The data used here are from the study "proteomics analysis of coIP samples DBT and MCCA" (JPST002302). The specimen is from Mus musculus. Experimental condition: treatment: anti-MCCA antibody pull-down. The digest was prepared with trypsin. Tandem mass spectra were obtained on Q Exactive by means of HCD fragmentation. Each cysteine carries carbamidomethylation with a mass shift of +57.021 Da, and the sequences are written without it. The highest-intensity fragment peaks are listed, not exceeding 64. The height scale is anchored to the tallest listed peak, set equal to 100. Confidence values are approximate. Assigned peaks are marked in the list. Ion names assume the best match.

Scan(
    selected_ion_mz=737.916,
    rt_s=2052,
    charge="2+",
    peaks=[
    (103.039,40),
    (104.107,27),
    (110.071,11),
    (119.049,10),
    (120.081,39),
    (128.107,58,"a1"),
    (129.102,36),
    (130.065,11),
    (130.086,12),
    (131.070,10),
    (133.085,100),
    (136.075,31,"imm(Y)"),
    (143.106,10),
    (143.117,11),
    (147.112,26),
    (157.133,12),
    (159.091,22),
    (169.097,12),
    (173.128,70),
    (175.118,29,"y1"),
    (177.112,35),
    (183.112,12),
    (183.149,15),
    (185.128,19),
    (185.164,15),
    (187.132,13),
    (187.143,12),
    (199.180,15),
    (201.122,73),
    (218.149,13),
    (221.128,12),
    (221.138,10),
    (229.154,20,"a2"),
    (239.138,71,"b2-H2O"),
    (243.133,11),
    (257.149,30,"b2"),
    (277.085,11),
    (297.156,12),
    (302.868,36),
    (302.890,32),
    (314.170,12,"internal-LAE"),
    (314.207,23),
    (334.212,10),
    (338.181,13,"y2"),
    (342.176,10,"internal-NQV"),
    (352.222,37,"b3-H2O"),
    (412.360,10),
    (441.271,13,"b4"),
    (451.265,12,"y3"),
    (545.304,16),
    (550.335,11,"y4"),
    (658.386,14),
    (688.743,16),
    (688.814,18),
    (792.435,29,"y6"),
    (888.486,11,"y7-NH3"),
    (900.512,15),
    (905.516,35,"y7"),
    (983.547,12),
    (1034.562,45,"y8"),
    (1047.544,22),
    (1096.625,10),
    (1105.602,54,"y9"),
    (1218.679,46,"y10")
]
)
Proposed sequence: [+42.0106]-LTLAELNQVLYR (0.80)